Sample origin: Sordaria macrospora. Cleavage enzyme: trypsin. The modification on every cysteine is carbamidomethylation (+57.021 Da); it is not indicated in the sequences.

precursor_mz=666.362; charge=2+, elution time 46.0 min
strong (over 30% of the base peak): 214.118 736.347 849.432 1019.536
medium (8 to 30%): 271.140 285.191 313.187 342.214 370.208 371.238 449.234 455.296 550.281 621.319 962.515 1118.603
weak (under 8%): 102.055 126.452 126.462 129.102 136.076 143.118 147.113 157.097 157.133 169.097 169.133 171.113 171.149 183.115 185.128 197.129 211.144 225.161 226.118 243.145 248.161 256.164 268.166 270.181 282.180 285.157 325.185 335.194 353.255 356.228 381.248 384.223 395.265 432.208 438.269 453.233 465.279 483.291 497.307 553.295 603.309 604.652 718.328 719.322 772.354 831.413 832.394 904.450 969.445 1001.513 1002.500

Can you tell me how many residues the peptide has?
It contains 14 residues.

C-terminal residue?
K (lysine).

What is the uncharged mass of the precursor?
1330.709 Da [(m/z − 1.00728) × 2].

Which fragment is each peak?
129.102 y(1)-H2O, 143.118 internal-GI-CO, 147.113 y(1), 157.097 internal-GV, 171.113 internal-GI, 214.118 b(3), 248.161 y(2), 256.164 internal-GVV, 270.181 internal-VGI, 285.191 a(4), 313.187 b(4), 335.194 y(3), 342.214 a(5), 370.208 b(5), 432.208 y(4)-NH3, 449.234 y(4), 455.296 a(6), 465.279 b(6)-H2O, 483.291 b(6), 550.281 y(5), 603.309 y(6)-H2O, 621.319 y(6), 718.328 y(7)-H2O, 719.322 y(7)-NH3, 736.347 y(7), 831.413 y(8)-H2O, 849.432 y(8), 962.515 y(9), 1002.500 y(10)-NH3, 1019.536 y(10), 1118.603 y(11)

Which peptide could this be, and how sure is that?
GGVVGILDATNSTK (prob. 99%)

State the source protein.
fructose-2,6-bisphosphate 2-phosphatase (SMACR_08713, A0A8S8ZIY7), residues 97 to 110.

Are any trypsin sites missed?
No, none.